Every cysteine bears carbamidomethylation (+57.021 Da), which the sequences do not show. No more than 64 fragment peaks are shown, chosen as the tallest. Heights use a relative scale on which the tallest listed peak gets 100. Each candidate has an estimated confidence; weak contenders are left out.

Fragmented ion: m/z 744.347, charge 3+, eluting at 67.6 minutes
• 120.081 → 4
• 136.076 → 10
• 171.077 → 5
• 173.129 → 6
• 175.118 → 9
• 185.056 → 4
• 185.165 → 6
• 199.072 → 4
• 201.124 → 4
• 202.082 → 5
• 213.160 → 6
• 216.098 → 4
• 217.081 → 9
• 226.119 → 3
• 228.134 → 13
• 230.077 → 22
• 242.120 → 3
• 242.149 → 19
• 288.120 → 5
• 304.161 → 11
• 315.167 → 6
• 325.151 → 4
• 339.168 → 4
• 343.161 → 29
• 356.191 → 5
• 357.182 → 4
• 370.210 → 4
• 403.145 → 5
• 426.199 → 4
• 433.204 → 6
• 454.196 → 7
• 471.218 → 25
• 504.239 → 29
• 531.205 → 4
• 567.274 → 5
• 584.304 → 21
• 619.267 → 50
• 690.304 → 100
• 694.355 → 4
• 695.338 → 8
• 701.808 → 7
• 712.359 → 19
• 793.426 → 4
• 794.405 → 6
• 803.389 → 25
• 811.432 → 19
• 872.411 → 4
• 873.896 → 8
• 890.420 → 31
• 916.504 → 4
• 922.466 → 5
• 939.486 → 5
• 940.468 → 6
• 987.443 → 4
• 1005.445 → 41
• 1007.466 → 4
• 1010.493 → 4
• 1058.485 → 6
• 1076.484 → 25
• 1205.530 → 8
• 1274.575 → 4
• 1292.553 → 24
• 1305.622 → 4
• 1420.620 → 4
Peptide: NDLQLQVQSEADSLADAEER (0.90)
PTMs: none | Chemical formula: C90H147N27O39 | Calculated monoisotopic mass: 2230.0349 Da | Matched intensity: 88% | Neutral mass: 2230.019 Da | Order not shown by the fragments: N1-D2
Ions assigned:
175.118,y(1)+
304.161,y(2)+
433.204,y(3)+
504.239,y(4)+
619.267,y(5)+
690.304,y(6)+
803.389,y(7)+
890.420,y(8)+
1005.445,y(9)+
1076.484,y(10)+
1205.530,y(11)+
1292.553,y(12)+
1420.620,y(13)+
230.077,b(2)+
343.161,b(3)+
471.218,b(4)+
584.304,b(5)+
712.359,b(6)+
811.432,b(7)+
939.486,b(8)+
872.411,y(8)-H2O+
987.443,y(9)-H2O+
1058.485,y(10)-H2O+
701.808,y(13)-H2O++
325.151,b(3)-H2O+
454.196,b(4)-NH3+
567.274,b(5)-NH3+
694.355,b(6)-H2O+
695.338,b(6)-NH3+
793.426,b(7)-H2O+
794.405,b(7)-NH3+
922.466,b(8)-NH3+
202.082,a(2)+
315.167,a(3)+
173.129,int SL-CO
199.072,int SE-H2O
201.124,int SL
216.098,int QS
217.081,int SE
228.134,int QV
242.149,int LQ
288.120,int SEA
356.191,int QVQ
370.210,int QLQ
403.145,int SEAD

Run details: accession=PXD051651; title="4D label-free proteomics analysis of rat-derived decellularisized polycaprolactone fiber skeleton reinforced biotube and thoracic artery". The sample was taken from Rattus norvegicus. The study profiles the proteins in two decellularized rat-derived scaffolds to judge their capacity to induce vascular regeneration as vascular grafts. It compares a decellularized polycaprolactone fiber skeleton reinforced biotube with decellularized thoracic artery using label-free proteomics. Experimental condition: material: decellularized polycaprolactone fiber reinforced biotube. Peptides were generated by digestion with trypsin. Setup: Orbitrap Fusion, HCD.